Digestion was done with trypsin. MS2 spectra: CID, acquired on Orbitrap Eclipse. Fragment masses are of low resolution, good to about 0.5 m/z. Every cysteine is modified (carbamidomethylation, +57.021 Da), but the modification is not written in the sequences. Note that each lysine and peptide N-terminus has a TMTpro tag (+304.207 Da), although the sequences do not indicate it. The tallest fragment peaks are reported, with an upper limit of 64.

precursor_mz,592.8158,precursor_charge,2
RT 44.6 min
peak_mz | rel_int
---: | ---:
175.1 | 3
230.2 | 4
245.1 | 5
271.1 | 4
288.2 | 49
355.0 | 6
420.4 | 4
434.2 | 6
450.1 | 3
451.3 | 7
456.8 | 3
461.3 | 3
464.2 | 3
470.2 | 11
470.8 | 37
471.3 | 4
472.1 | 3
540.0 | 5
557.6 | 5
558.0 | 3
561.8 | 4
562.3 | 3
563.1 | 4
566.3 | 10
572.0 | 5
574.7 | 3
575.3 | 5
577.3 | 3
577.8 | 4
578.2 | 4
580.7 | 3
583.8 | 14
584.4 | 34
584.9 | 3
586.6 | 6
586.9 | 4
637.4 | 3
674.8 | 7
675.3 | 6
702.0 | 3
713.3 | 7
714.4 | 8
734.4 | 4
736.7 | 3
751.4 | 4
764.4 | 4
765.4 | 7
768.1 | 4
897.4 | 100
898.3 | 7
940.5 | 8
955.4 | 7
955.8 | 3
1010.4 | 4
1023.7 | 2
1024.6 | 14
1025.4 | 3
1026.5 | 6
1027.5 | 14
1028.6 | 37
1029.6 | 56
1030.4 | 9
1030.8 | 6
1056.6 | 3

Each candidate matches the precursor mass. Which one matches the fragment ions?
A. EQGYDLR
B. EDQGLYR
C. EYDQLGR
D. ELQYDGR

A; EQGYDLR.

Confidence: high, 95%
Fragment assignments: {"175.1": "y(1)", "271.1": "y(2)-NH3", "288.2": "y(2)", "434.2": "b(1)", "562.3": "b(2)", "566.3": "y(4)", "583.8": "precursor-H2O 2+", "734.4": "y(6)-NH3", "751.4": "y(6)", "764.4": "b(4)-H2O", "765.4": "b(4)-NH3", "897.4": "b(5)", "898.3": "b(5) isotope", "1010.4": "b(6)"}